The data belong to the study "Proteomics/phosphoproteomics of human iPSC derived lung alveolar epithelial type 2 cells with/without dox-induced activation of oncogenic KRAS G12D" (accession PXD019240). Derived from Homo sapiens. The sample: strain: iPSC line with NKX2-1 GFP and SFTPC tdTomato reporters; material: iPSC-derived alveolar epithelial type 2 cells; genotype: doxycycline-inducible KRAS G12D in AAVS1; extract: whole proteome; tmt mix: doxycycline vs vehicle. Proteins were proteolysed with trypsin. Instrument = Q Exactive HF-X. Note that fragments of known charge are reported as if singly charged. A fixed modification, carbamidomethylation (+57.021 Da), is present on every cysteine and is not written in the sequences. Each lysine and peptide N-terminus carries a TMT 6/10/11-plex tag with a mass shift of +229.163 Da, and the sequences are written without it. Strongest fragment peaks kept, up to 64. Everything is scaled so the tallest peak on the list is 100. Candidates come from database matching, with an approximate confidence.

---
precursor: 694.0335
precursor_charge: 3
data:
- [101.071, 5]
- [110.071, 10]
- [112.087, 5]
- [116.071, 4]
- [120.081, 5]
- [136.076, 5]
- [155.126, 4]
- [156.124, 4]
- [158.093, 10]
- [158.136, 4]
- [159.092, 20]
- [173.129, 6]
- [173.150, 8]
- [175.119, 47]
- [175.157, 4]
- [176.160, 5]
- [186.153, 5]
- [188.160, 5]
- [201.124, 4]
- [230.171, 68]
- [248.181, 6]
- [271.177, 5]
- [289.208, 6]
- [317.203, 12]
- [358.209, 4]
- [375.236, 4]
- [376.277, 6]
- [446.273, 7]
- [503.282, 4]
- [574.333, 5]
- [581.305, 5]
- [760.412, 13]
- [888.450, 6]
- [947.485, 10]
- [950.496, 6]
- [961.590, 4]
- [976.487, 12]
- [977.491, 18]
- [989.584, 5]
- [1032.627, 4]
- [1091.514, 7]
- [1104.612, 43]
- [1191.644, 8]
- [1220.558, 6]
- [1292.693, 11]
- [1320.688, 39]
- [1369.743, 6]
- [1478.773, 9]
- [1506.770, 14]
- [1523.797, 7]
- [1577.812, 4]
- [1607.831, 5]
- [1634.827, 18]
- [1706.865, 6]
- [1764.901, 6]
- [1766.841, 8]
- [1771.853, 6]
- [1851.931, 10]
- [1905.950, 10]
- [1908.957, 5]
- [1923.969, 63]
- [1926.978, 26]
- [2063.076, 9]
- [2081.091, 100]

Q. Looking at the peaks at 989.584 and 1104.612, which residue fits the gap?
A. A difference of 115.028 is observed; it matches aspartate (D), residue mass 115.027.

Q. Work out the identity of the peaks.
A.
| m/z | ion |
|---|---|
| 230.171 | intact tag |
| 175.119 | y1+ |
| 1104.612 | b5+ |
| 1320.688 | b7+ |
| 159.092 | W immonium |
| 1634.827 | b9+ |
| 1506.770 | b8+ |
| 760.412 | y6+ |
| 976.487 | y8+ |
| 317.203 | b1+ |
| 1292.693 | a7+ |
| 158.093 | y1-NH3+ |
| 1478.773 | a8+ |
| 1191.644 | b6+ |
| 1091.514 | y9+ |
| 446.273 | y4+ |
| 289.208 | a1+ |
| 1220.558 | y10+ |
| 989.584 | b4+ |
| 574.333 | y5+ |
| 101.071 | Q immonium |
| 271.177 | y2-NH3+ |
| 112.087 | R-NH3 immonium |
| 961.590 | a4+ |
| 1577.812 | y11+ |
| 503.282 | b2+ |
| 375.236 | y3+ |
| 358.209 | y3-NH3+ |

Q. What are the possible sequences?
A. SWKEDSEWQASLR, 99%

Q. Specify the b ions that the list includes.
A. b1, b2, b4, b5, b6, b7, b8 and b9.

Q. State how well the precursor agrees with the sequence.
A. Theory gives m/z 694.0336; the error is then -0.2 ppm.